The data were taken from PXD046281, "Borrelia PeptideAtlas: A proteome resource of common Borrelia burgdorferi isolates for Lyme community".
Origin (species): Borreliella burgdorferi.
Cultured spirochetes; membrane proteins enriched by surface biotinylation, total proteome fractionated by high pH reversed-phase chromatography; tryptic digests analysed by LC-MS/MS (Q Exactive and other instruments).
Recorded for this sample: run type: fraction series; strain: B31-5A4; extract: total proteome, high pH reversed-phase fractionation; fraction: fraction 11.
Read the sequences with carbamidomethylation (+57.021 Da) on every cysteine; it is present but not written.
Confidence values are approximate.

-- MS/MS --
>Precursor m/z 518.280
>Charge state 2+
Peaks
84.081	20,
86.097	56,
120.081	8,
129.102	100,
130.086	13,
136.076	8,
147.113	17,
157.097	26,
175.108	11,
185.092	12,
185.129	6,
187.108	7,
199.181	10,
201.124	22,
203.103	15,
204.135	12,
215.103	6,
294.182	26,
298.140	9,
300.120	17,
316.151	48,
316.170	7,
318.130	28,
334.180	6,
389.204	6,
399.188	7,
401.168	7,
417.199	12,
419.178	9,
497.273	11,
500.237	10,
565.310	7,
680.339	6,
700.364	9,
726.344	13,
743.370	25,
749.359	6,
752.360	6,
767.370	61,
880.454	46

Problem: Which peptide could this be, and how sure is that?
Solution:
1. (+42.01)-IISDRDFK: 90%

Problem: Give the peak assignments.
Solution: 147.113 y1 +K, 294.182 y2 +F, 565.310 y4 +RD, 680.339 y5 +D, 767.370 y6 +S, 880.454 y7 +I, 129.102 y1-H2O, 130.086 y1-NH3, 749.359 y6-H2O, 298.140 internal-ISD-H2O, 316.151 internal-ISD, 84.081 imm. K-NH3, 86.097 imm. L/I, 120.081 imm. F

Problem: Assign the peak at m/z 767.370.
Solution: mz=767.370; ion=y6; description=the last 6 residues (SDRDFK), charge 1+

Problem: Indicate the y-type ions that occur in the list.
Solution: y1, y2, y4, y5, y6 and y7.